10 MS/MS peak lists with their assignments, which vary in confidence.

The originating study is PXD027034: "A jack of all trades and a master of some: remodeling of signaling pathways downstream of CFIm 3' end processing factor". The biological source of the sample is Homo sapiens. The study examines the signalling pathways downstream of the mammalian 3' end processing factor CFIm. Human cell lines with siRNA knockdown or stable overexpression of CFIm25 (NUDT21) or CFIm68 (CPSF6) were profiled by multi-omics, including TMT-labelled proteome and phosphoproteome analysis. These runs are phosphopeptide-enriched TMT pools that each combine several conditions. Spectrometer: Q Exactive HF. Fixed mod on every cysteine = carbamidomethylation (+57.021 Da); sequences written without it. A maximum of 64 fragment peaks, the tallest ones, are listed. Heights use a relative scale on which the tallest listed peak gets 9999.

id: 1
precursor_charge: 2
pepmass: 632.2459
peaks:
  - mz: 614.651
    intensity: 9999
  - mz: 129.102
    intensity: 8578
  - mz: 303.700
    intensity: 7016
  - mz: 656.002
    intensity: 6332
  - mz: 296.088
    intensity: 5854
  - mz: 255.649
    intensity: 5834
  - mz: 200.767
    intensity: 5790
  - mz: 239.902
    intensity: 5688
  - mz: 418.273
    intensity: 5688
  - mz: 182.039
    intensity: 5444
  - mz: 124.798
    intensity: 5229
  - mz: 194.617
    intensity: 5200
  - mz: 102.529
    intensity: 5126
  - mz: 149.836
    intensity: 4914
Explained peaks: nothing assigned
Interpretation: not identified
Observed mass: 1262.477 Da

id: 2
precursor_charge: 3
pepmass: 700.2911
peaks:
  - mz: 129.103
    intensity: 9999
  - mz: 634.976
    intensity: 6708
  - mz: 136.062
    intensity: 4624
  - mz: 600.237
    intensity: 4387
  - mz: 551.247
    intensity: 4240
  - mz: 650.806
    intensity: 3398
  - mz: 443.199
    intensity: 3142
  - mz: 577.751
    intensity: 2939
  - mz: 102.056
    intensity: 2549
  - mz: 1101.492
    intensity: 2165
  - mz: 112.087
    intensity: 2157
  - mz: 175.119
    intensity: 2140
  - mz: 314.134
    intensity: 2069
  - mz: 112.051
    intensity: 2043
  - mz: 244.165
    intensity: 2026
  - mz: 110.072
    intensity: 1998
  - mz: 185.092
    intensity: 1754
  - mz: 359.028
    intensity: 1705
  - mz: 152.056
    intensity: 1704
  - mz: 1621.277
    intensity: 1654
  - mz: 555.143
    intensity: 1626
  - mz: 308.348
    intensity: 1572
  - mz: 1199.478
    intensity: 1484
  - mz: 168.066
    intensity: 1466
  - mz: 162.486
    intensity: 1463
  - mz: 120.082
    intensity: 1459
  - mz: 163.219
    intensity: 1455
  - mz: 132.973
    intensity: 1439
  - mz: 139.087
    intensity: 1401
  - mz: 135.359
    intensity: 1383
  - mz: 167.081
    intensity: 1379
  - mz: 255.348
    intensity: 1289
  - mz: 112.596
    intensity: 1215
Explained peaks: nothing assigned
Interpretation: none found
Observed mass: 2097.851 Da

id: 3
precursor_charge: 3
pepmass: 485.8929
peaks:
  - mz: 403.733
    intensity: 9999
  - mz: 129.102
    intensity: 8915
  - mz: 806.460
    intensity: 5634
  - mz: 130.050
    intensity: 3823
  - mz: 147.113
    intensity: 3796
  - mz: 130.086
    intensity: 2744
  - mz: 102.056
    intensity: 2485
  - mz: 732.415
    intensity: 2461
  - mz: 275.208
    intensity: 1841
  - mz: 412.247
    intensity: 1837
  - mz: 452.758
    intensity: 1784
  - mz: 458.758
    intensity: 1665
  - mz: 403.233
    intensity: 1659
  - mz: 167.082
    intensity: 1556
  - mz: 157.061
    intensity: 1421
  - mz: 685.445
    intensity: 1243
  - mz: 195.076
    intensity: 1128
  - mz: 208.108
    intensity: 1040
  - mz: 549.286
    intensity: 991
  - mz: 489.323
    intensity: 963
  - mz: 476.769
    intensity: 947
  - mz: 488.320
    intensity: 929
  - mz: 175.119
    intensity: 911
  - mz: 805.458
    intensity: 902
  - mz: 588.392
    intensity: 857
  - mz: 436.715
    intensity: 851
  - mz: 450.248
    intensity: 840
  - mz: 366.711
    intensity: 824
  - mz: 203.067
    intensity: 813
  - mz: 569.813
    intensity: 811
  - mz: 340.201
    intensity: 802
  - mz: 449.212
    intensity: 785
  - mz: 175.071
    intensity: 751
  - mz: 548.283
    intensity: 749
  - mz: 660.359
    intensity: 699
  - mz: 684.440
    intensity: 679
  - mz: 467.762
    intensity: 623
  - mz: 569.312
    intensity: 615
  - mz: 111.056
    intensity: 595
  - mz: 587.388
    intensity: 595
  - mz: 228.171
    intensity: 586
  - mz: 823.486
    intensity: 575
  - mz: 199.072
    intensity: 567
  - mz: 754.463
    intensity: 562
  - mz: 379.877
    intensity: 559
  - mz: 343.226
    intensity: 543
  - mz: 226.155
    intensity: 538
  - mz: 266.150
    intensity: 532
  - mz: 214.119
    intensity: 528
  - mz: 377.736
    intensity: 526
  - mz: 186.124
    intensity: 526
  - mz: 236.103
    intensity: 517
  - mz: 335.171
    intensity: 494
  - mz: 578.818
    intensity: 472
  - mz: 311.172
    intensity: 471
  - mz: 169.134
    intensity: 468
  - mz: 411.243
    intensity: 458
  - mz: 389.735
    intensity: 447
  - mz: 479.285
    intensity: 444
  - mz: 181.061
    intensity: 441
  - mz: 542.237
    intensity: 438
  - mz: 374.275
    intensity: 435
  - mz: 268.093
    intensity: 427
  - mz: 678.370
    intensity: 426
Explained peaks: nothing assigned
Interpretation: no peptide assigned
Observed mass: 1454.657 Da

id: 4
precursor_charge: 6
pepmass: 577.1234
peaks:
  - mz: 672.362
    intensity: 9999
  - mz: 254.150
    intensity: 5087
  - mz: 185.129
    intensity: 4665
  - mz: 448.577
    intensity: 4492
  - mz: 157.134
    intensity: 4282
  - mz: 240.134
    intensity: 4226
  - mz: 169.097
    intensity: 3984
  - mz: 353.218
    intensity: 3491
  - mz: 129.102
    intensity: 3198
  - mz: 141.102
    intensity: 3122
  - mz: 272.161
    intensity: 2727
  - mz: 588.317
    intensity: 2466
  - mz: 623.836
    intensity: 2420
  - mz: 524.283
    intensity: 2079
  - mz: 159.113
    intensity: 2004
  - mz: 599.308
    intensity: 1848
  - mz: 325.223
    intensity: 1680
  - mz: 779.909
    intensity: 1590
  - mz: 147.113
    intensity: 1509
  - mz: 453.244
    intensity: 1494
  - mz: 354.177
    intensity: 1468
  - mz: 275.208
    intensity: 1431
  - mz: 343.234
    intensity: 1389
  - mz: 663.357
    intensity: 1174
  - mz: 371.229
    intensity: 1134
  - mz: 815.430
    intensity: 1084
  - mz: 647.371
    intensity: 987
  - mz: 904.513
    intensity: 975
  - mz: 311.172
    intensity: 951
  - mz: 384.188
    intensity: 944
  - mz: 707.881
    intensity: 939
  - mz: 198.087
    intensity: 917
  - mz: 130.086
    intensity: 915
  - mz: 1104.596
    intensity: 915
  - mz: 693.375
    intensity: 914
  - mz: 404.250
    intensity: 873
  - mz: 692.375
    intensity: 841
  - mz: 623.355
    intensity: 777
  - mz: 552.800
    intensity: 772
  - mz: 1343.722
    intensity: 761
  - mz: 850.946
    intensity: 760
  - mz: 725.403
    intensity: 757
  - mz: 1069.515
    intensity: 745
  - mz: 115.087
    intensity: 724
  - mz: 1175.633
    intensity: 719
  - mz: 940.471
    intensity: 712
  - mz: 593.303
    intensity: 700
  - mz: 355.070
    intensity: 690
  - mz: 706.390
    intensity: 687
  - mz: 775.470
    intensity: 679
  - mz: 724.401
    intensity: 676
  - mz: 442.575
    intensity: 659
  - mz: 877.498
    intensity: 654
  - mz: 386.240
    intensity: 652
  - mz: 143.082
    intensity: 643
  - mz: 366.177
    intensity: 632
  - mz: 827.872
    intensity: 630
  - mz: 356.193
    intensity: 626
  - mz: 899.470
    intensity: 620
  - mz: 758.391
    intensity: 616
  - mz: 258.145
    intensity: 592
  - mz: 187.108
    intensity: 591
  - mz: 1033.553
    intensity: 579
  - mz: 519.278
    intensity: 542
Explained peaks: nothing assigned
Interpretation: unknown
Observed mass: 3456.697 Da

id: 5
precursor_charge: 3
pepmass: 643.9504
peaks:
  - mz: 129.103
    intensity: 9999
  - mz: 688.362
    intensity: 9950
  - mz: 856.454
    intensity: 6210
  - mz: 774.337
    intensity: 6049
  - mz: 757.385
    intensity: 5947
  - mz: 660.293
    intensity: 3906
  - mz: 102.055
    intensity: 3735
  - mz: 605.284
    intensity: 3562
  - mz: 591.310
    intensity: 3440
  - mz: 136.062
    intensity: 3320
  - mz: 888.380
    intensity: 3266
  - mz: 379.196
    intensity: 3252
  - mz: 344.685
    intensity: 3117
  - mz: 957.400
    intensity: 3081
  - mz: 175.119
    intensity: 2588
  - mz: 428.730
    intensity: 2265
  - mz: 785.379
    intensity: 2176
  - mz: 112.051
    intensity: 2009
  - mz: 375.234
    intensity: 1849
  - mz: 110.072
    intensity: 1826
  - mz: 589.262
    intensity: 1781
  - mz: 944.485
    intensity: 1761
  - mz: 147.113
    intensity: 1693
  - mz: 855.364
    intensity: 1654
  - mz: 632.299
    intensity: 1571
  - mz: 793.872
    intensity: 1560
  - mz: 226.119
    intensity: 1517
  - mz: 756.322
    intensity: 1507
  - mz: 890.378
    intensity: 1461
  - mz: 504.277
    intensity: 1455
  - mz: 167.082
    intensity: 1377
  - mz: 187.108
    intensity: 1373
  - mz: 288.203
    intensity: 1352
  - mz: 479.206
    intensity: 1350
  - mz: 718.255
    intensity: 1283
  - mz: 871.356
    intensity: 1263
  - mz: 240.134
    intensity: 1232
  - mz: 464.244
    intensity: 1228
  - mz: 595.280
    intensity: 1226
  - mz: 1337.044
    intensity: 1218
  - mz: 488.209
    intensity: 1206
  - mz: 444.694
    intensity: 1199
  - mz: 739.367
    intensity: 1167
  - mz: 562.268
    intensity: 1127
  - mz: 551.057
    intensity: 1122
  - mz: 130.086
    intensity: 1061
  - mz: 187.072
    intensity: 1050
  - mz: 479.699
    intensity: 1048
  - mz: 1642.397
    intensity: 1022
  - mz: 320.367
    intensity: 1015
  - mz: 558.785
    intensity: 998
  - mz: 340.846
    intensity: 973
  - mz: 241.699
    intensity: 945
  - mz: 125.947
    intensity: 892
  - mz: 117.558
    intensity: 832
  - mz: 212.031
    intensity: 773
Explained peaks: nothing assigned
Interpretation: unidentified
Observed mass: 1928.829 Da

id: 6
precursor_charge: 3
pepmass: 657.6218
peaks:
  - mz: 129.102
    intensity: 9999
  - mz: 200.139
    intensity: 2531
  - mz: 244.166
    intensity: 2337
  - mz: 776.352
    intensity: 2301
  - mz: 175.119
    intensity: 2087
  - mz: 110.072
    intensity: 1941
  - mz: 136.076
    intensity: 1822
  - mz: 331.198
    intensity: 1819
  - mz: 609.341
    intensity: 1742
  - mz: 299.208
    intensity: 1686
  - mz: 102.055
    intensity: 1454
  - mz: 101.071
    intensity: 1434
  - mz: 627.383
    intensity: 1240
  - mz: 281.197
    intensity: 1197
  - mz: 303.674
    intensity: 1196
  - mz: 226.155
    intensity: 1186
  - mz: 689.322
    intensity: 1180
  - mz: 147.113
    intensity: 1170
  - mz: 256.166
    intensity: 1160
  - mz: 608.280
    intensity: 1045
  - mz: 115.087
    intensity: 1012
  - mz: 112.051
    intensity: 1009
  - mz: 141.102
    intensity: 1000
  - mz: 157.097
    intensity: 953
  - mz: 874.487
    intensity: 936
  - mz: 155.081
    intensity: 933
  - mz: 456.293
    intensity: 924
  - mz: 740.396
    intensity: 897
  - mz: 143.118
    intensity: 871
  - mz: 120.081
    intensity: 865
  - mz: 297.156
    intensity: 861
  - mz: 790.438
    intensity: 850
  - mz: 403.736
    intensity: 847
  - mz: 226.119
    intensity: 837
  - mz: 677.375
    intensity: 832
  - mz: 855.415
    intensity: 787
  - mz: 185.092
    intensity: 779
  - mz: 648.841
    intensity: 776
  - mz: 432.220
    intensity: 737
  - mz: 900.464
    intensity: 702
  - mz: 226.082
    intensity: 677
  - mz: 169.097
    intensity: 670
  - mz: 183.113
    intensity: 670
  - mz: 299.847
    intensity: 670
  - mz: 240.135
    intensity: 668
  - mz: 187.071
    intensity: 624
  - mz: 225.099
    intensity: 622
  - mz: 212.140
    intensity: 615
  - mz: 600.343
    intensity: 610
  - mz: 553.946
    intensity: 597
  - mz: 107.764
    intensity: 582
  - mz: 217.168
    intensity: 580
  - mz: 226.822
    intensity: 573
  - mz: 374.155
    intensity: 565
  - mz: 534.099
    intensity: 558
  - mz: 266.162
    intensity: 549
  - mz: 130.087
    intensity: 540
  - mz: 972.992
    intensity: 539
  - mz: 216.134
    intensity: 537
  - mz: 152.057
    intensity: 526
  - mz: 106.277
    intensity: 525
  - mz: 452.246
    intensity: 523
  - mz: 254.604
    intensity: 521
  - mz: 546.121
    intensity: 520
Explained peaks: nothing assigned
Interpretation: no confident match
Observed mass: 1969.844 Da

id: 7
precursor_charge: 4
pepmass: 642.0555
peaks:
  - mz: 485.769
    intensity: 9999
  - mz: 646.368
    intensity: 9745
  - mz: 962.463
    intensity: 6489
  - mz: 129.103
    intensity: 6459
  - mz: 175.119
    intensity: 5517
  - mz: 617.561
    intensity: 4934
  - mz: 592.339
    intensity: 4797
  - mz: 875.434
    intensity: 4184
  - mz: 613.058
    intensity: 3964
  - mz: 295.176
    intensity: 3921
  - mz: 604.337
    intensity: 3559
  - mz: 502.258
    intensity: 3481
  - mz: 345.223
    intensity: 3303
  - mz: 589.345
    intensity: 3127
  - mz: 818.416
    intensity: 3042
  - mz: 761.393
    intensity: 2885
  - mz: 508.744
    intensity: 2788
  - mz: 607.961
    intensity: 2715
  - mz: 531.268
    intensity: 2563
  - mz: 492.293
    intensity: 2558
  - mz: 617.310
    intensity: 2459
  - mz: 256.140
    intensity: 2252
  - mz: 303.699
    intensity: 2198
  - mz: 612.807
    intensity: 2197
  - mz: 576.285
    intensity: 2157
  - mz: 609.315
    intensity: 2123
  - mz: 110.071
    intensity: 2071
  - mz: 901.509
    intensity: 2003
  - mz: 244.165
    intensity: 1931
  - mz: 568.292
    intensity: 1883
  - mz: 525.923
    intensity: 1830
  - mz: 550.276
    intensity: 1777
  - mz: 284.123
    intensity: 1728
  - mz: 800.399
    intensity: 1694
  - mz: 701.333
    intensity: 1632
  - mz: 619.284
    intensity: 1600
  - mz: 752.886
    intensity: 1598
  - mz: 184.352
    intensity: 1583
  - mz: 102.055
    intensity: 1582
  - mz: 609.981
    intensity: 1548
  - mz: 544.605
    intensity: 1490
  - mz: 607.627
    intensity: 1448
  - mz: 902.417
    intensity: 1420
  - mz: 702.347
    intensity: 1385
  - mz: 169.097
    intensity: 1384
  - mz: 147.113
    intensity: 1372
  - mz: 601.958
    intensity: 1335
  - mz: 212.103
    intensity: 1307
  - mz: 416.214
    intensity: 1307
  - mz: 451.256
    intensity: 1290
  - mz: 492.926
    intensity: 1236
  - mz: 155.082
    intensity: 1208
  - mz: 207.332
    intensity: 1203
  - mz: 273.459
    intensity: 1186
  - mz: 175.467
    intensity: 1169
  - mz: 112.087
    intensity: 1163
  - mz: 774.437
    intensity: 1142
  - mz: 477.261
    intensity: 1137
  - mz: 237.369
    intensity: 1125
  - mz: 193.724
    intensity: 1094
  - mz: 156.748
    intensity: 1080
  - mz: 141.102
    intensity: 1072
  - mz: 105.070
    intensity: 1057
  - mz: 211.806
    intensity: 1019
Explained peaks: nothing assigned
Interpretation: none found
Observed mass: 2564.193 Da

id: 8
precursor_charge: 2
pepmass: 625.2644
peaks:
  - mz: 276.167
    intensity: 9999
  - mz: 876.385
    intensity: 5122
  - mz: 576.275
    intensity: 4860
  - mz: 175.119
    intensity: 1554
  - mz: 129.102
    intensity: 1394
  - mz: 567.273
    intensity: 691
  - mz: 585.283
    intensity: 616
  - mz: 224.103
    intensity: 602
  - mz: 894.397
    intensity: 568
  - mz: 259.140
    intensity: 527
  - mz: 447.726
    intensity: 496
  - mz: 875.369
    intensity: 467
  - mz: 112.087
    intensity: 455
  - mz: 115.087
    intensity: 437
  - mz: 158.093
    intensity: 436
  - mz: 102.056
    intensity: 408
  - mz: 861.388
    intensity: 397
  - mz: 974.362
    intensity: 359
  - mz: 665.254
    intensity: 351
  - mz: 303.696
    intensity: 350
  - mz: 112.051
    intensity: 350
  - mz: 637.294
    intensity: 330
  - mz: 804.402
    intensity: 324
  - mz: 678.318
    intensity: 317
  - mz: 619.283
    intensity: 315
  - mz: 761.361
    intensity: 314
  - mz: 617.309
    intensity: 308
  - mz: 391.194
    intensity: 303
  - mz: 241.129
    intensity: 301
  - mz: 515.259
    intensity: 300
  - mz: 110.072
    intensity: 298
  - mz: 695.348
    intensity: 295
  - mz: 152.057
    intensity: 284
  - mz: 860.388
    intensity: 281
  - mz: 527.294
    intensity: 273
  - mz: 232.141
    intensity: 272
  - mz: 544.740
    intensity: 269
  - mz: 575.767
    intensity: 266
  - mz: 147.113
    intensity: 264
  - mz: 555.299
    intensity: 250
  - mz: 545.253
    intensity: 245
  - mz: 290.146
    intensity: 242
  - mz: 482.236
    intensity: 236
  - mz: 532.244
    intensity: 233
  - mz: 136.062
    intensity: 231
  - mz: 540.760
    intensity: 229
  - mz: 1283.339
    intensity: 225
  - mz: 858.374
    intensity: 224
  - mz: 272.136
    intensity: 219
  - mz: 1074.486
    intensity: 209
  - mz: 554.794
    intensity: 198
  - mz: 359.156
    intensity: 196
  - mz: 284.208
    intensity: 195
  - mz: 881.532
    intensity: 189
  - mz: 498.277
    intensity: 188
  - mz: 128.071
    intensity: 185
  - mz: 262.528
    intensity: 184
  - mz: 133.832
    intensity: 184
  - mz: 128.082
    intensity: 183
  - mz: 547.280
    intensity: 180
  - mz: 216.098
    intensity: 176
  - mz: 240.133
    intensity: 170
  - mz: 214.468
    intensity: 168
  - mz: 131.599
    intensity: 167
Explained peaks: nothing assigned
Interpretation: unassigned
Observed mass: 1248.514 Da

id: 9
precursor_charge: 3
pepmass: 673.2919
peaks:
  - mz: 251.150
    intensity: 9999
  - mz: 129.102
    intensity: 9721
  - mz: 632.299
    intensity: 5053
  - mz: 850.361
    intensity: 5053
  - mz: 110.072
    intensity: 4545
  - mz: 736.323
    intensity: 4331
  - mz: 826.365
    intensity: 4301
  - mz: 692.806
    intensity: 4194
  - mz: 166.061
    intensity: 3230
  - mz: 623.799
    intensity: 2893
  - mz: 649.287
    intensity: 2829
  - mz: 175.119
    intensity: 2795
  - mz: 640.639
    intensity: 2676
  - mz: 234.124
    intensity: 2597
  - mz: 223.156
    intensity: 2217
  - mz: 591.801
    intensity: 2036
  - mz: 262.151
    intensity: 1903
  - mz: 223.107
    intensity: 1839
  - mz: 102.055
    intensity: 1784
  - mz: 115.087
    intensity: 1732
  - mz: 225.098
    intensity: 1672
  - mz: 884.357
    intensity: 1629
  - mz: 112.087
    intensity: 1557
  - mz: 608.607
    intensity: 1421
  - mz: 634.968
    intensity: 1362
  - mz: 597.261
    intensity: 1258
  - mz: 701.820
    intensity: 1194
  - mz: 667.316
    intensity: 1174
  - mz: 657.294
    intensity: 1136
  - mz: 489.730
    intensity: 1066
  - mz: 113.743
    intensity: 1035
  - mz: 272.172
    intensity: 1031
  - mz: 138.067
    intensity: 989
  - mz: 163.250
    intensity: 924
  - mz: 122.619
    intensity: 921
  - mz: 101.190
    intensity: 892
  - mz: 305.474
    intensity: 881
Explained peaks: nothing assigned
Interpretation: unassigned
Observed mass: 2016.854 Da

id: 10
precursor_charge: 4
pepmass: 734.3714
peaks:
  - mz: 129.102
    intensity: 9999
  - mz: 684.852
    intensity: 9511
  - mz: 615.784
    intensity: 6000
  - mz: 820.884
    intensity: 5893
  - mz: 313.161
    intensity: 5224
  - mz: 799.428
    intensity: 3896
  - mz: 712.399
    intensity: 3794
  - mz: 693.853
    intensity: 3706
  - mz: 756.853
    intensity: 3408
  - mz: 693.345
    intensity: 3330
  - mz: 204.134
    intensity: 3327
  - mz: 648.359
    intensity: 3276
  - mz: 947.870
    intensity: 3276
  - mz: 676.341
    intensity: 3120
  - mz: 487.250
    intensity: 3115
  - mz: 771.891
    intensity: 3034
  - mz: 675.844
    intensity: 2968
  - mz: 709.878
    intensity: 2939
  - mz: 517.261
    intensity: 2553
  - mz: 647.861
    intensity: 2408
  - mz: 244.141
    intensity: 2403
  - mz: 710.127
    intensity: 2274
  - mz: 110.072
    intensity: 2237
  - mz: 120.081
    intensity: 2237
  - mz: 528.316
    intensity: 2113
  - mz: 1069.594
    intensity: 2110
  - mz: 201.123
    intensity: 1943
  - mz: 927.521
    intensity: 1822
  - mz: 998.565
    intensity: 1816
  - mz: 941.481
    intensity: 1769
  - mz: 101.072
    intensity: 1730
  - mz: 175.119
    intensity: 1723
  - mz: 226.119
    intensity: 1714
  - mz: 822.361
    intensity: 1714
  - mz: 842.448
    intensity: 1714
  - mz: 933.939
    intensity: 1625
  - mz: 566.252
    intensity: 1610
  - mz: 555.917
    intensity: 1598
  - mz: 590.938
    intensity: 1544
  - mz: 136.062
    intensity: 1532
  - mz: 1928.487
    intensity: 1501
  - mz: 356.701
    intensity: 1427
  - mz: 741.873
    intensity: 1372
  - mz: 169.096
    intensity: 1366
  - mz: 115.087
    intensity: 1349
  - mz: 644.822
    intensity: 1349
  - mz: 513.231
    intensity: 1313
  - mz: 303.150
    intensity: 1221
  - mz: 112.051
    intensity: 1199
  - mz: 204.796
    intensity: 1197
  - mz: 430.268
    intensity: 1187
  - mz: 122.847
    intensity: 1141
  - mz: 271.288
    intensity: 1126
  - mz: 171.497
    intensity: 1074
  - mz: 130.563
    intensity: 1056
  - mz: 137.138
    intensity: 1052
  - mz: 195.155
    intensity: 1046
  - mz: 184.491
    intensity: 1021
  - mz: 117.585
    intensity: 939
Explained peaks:
Q immonium	101.072
y1-H2O	129.102
y2	204.134
b2	244.141
b3-H3PO4	313.161
y7 2+	356.701
b10-H3PO4 2+	517.261
y5	528.316
b10 2+	566.252
b11 2+	615.784
y13 2+	647.861
y13 2+ 13C	648.359
prec-H3PO4 4+	709.878
prec-H3PO4 4+ 13C	710.127
y7	712.399
b14 2+	756.853
b15-H3PO4 2+	771.891
y8	799.428
b15 2+	820.884
b7	822.361
y9	927.521
y10	998.565
y11	1069.594
Interpretation: RSS(ph)PSARPPDVPGQQPQAAKSPSPVQGK
Assignment confidence: 90%
Could also be: RS(ph)SPSARPPDVPGQQPQAAKSPSPVQGK, probability 5%
These differ only in where the modification sits.
Monoisotopic mass: 2933.4509 Da; Explained intensity: 52%; Protein's organism: Homo sapiens; Observed mass: 2933.456 Da